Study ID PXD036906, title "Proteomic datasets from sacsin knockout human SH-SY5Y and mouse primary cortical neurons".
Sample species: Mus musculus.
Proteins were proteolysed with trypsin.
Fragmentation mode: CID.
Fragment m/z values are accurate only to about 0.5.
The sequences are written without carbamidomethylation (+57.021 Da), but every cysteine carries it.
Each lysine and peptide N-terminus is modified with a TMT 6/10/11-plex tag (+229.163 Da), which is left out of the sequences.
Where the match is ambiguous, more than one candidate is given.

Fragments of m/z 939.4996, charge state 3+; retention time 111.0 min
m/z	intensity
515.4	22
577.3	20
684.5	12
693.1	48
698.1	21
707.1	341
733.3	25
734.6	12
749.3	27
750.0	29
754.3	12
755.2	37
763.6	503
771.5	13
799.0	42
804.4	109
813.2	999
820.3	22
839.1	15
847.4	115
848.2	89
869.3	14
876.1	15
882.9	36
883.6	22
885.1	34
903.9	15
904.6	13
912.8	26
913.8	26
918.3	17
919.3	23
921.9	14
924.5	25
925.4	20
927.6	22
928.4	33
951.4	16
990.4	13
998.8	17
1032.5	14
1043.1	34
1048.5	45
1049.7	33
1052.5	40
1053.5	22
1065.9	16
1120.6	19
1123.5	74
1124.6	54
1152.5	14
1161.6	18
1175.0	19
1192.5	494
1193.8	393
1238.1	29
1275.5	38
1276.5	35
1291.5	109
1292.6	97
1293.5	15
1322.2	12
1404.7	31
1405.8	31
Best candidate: LATPTYGDLNHLVS(-h2o)ATMSGVTTSLR (confidence 90%)
Calculated mass: 2815.4741 Da | Backbone bonds with an ion: 9 of 24 | Taxon: Mus musculus | Residues whose order the peaks leave open: L1-D8, L9-N10, T16-M17, G19-R25
What each peak is:
707.1	b11++
733.3	y7+
763.6	b12++
813.2	b13++
820.3	y8+
847.4	b14++
882.9	b15++
885.1	y17++
924.5	b16-H2O++
1048.5	b8+
1049.7	b8+ M+1
1123.5	y11+
1124.6	y11+ M+1
1192.5	y12+
1275.5	b10+
1276.5	b10+ M+1
1291.5	y13+
1292.6	y13+ M+1
1404.7	y14+
1405.8	y14+ M+1